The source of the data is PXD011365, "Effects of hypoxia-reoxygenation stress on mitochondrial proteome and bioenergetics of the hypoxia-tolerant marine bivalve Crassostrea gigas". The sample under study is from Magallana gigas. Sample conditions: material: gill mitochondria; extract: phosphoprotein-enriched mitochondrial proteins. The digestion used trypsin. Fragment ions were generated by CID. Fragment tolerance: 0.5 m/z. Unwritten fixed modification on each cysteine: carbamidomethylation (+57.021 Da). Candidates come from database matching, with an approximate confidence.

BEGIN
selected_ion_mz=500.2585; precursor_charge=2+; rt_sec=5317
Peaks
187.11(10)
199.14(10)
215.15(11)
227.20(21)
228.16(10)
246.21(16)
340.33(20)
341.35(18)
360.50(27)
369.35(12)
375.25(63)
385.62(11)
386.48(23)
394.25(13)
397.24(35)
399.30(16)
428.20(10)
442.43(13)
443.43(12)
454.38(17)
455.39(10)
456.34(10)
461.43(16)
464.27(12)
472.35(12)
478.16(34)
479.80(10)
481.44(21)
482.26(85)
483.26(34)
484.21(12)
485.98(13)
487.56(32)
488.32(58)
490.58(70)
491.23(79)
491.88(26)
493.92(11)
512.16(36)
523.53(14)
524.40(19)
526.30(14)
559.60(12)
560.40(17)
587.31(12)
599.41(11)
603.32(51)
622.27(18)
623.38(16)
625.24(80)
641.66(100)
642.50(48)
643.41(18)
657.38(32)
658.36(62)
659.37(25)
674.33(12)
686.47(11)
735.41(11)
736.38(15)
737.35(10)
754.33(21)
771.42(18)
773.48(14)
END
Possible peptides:
1. [Gln->pyro-Glu]-QTLADIEAR: very high, 99%
Modifications: cyclisation to pyroglutamate on the N-terminus
Molecular formula: C42H70N12O16
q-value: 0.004
Stretches of unproven order: Q1-T2, A8-R9
What each peak is:
y2 246.21
y3 375.25
y4 488.32
y5 603.32
y6 674.33
y7^2+ 394.25
b4 397.24
b5 512.16
b6 625.24
b7 754.33
b7-H2O 736.38
parent-H2O^2+ 491.23